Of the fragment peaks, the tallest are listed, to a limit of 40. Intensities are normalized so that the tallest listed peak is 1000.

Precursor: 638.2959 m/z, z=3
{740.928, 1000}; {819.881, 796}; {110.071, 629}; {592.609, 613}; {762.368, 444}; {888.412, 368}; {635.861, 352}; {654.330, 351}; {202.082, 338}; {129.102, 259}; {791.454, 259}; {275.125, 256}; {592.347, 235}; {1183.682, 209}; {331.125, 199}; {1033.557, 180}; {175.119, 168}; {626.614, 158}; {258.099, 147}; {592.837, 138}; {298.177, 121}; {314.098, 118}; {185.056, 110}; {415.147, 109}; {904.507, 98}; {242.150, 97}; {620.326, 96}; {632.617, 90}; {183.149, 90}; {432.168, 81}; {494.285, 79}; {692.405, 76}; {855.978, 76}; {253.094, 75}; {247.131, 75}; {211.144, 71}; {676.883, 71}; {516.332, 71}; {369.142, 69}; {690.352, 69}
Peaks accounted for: 175.119 -> y1 +R, 654.330 -> y11(2+), 762.368 -> y13(2+) +TD, 819.881 -> y14(2+) +D, 888.412 -> y15(2+) +H, 592.609 -> y15(3+), 275.125 -> b2 +HH, 247.131 -> a2, 632.617 -> parent-17(3+), 110.071 -> H immonium
Best candidate: HHDTDGFAAQELEMRR - 0.90
Modified residues: none
Elemental formula: C79H121N27O27S
Theoretical neutral mass: 1911.8646 Da
Explained intensity: 43%
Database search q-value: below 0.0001
From protein: Replication restart protein PriA (priA, B2ULA1)
Taxon: Akkermansia muciniphila
Neutral mass: 1911.866 Da
Residues the ladder does not order: T4-D5, G6-R15

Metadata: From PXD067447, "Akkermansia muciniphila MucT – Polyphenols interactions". The sample material stems from Akkermansia muciniphila ATCC BAA-835. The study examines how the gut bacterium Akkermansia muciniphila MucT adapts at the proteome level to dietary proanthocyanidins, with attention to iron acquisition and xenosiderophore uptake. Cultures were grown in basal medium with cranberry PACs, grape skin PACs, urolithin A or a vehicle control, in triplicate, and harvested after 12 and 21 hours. Recorded for this sample: strain: MucT (ATCC BAA-835); material: cells; medium: basal medium; treatment: vehicle control; time: 21 h. The protease used was trypsin. How were the spectra acquired? On Orbitrap Exploris 480, using HCD.